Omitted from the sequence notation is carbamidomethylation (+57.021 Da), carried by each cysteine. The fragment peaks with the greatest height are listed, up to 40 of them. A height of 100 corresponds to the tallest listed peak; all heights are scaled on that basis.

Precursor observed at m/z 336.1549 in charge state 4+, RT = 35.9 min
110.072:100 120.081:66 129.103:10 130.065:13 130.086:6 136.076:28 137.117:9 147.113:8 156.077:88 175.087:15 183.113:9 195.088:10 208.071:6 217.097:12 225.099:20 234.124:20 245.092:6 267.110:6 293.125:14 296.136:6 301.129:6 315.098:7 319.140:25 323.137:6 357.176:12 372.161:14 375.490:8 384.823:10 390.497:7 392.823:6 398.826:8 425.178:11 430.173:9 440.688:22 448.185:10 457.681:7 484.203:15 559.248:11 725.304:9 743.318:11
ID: LNFSHGTHEYH (99%)
Mods: none
Molecular formula: C60H80N18O18
Theoretical neutral mass: 1340.5898 Da
Order not fixed by the main ion series: L1-F3, G6-T7
Labelled peaks:
110.072 100 immonium H
120.081 66 immonium F
129.103 10 unassigned
130.065 13 unassigned
130.086 6 unassigned
136.076 28 immonium Y
137.117 9 unassigned
147.113 8 unassigned
156.077 88 y1
175.087 15 unassigned
183.113 9 unassigned
195.088 10 int. HG
208.071 6 unassigned
217.097 12 unassigned
225.099 20 int. SH
234.124 20 unassigned
245.092 6 unassigned
267.110 6 int. HE
293.125 14 y4++
296.136 6 int. HGT
301.129 6 y2-H2O
315.098 7 unassigned
319.140 25 y2
323.137 6 y8+++
357.176 12 unassigned
372.161 14 y6++
375.490 8 unassigned
384.823 10 unassigned
390.497 7 unassigned
392.823 6 unassigned
398.826 8 unassigned
425.178 11 int. GTHE
430.173 9 y3-H2O
440.688 22 y7++
448.185 10 y3
457.681 7 unassigned
484.203 15 y8++
559.248 11 unassigned
725.304 9 y6-H2O
743.318 11 y6

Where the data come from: Origin (species): Homo sapiens. Recorded for this sample: material: formalin-fixed paraffin-embedded tumor tissue; clinical group: diffuse large B-cell lymphoma; mixed: patient tumor and super-SILAC cell line standard; extract: tryptic peptides, strong anion exchange fractionation. Spectra were acquired by HCD fragmentation.